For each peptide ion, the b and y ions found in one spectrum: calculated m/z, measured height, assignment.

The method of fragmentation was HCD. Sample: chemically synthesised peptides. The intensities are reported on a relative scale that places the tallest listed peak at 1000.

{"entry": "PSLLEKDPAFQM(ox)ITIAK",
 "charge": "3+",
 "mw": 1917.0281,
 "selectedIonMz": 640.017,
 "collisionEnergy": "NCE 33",
 "data": [[147.113, 511, "y1"], [185.092, 1000, "b2"], [218.150, 695, "y2"], [298.176, 671, "b3"], [331.234, 295, "y3"], [346.704, 21, "y6++"], [392.216, 228, "b7++"], [410.733, 71, "y7++"], [411.260, 251, "b4"], [432.282, 464, "y4"], [440.742, 208, "b8++"], [476.261, 293, "b9++"], [484.268, 150, "y8++"], [540.303, 293, "b5"], [545.366, 349, "y5"], [549.795, 186, "b10++"], [568.313, 496, "y10++"], [613.824, 152, "b11++"], [625.826, 54, "y11++"], [668.398, 196, "b6"], [687.342, 299, "b12++"], [689.874, 210, "y12++"], [692.401, 467, "y6"], [743.884, 93, "b13++"], [754.395, 216, "y13++"], [783.425, 413, "b7"], [794.408, 69, "b14++"], [810.937, 220, "y14++"], [820.460, 423, "y7"], [867.479, 257, "y15++"], [880.477, 48, "b8"], [910.995, 434, "y16++"], [951.515, 289, "b9"], [967.528, 463, "y8"], [1038.565, 112, "y9"], [1098.583, 108, "b10"], [1135.618, 538, "y10"], [1226.642, 54, "b11"], [1250.645, 210, "y11"], [1378.740, 52, "y12"]]}

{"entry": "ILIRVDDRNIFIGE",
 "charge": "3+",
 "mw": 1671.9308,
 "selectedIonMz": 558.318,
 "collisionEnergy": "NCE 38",
 "data": [[148.060, 551, "y1"], [205.082, 538, "y2"], [227.175, 114, "b2"], [318.166, 34, "y3"], [340.259, 9, "b3"], [491.296, 107, "b8++"], [496.361, 34, "b4"], [548.317, 498, "b9++"], [595.429, 22, "b5"], [604.859, 559, "b10++"], [667.347, 15, "y11++"], [678.393, 1000, "b11++"], [710.456, 204, "b6"], [723.889, 177, "y12++"], [734.935, 133, "b12++"], [763.446, 153, "b13++"], [780.431, 110, "y13++"], [825.483, 102, "b7"], [848.462, 13, "y7"], [963.489, 17, "y8"], [1355.779, 15, "b11"]]}

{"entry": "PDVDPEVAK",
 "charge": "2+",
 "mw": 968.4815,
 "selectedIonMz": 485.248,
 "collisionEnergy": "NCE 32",
 "data": [[147.113, 241, "y1"], [213.087, 738, "b2"], [218.150, 254, "y2"], [312.155, 136, "b3"], [317.218, 171, "y3"], [427.182, 412, "b4"], [446.261, 29, "y4"], [524.235, 30, "b5"], [543.314, 1000, "y5"], [653.278, 150, "b6"], [658.341, 231, "y6"], [752.346, 35, "b7"], [757.409, 301, "y7"], [823.383, 23, "b8"], [872.436, 560, "y8"]]}

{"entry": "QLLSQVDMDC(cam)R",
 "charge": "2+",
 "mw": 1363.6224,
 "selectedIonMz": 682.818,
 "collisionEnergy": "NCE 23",
 "data": [[175.119, 72, "y1"], [242.150, 540, "b2"], [335.150, 384, "y2"], [355.234, 336, "b3"], [442.266, 106, "b4"], [450.177, 187, "y3"], [462.189, 72, "y7++"], [505.705, 210, "y8++"], [562.247, 165, "y9++"], [570.325, 97, "b5"], [581.217, 172, "y4"], [618.789, 30, "y10++"], [669.393, 60, "b6"], [696.244, 914, "y5"], [784.420, 28, "b7"], [795.312, 805, "y6"], [923.371, 368, "y7"], [1010.403, 1000, "y8"], [1030.487, 64, "b9"], [1123.487, 741, "y9"], [1236.571, 22, "y10"]]}

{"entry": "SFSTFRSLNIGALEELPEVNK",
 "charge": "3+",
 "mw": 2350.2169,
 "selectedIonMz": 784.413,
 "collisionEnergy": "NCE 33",
 "data": [[147.113, 71, "y1"], [235.108, 152, "b2"], [245.137, 10, "y4++"], [261.156, 282, "y2"], [293.663, 50, "y5++"], [322.140, 28, "b3"], [360.224, 198, "y3"], [423.187, 18, "b4"], [463.740, 11, "b8++"], [489.267, 63, "y4"], [520.762, 23, "b9++"], [571.309, 27, "y10++"], [577.304, 19, "b10++"], [586.320, 1000, "y5"], [605.814, 65, "b11++"], [641.333, 56, "b12++"], [697.875, 16, "b13++"], [699.404, 215, "y6"], [726.357, 56, "b6"], [762.396, 10, "b14++"], [813.389, 26, "b7"], [828.446, 227, "y7"], [891.491, 33, "y16++"], [926.473, 90, "b8"], [957.489, 237, "y8"], [1015.549, 19, "y18++"], [1040.516, 356, "b9"], [1059.066, 35, "y19++"], [1070.573, 105, "y9"], [1141.610, 45, "y10"], [1153.600, 82, "b10"], [1198.631, 78, "y11"], [1210.621, 106, "b11"], [1281.659, 312, "b12"], [1394.743, 38, "b13"], [1523.785, 13, "b14"], [1652.828, 19, "b15"]]}

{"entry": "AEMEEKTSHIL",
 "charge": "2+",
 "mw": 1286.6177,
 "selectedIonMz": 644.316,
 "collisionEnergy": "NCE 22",
 "data": [[201.087, 121, "b2"], [245.186, 75, "y2"], [382.245, 28, "y3"], [461.170, 48, "b4"], [522.227, 625, "b9++"], [544.276, 410, "y9++"], [578.769, 1000, "b10++"], [590.213, 44, "b5"], [698.420, 42, "y6"], [827.462, 46, "y7"], [956.505, 114, "y8"], [1043.446, 184, "b9"], [1087.545, 99, "y9"]]}

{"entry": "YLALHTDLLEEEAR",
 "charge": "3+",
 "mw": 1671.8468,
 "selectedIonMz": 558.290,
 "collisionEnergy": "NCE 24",
 "data": [[175.119, 50, "y1"], [246.156, 89, "y2"], [277.155, 175, "b2"], [317.146, 26, "y5++"], [348.192, 28, "b3"], [373.688, 66, "y6++"], [375.199, 90, "y3"], [407.708, 30, "b7++"], [464.250, 85, "b8++"], [504.241, 287, "y4"], [520.792, 46, "b9++"], [538.267, 38, "y9++"], [585.314, 44, "b10++"], [598.335, 13, "b5"], [606.796, 159, "y10++"], [633.284, 581, "y5"], [649.835, 18, "b11++"], [663.338, 82, "y11++"], [698.857, 1000, "y12++"], [746.368, 120, "y6"], [755.399, 377, "y13++"], [814.409, 78, "b7"], [859.452, 31, "y7"], [927.493, 325, "b8"], [974.479, 45, "y8"], [1040.578, 78, "b9"], [1075.527, 60, "y9"], [1169.620, 18, "b10"], [1212.585, 11, "y10"]]}

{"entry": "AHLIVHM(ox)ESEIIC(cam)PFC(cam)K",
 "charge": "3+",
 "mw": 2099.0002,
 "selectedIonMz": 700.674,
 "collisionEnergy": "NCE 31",
 "data": [[147.113, 131, "y1"], [209.103, 1000, "b2"], [307.143, 335, "y2"], [322.187, 292, "b3"], [336.203, 124, "b6++"], [356.151, 24, "y5++"], [409.721, 107, "b7++"], [412.693, 18, "y6++"], [435.271, 95, "b4"], [454.212, 91, "y3"], [474.242, 104, "b8++"], [517.758, 76, "b9++"], [534.340, 116, "b5"], [551.265, 678, "y4"], [582.279, 394, "b10++"], [638.821, 162, "b11++"], [671.399, 76, "b6"], [695.363, 69, "b12++"], [711.295, 466, "y5"], [775.379, 26, "b13++"], [783.841, 165, "y12++"], [824.379, 344, "y6"], [833.375, 74, "y13++"], [889.917, 103, "y14++"], [937.463, 217, "y7"], [946.459, 281, "y15++"], [947.477, 193, "b8"], [1066.506, 85, "y8"], [1153.538, 138, "y9"], [1163.551, 79, "b10"], [1276.635, 29, "b11"], [1282.581, 103, "y10"], [1389.719, 42, "b12"], [1429.616, 19, "y11"]]}

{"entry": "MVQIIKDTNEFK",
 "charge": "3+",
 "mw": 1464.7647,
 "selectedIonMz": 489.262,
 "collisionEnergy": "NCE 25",
 "data": [[147.113, 90, "y1"], [231.116, 247, "b2"], [294.181, 141, "y2"], [359.175, 89, "b3"], [441.222, 64, "y7++"], [472.259, 42, "b4"], [497.764, 126, "y8++"], [522.281, 16, "b9++"], [537.267, 26, "y4"], [554.306, 248, "y9++"], [618.335, 1000, "y10++"], [638.314, 41, "y5"], [667.869, 735, "y11++"], [753.341, 70, "y6"], [881.436, 67, "y7"], [994.520, 53, "y8"]]}

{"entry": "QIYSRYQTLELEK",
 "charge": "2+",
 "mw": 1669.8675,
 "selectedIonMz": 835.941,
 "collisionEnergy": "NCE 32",
 "data": [[147.113, 891, "y1"], [242.150, 285, "b2"], [276.155, 638, "y2"], [389.239, 574, "y3"], [518.282, 316, "y4"], [520.762, 228, "b8++"], [631.366, 162, "y5"], [633.838, 165, "y10++"], [715.370, 159, "y11++"], [732.414, 140, "y6"], [939.468, 233, "b7"], [1040.516, 226, "b8"], [1153.600, 319, "b9"], [1266.669, 297, "y10"], [1282.643, 1000, "b10"], [1395.727, 289, "b11"], [1429.732, 325, "y11"], [1524.769, 494, "b12"]]}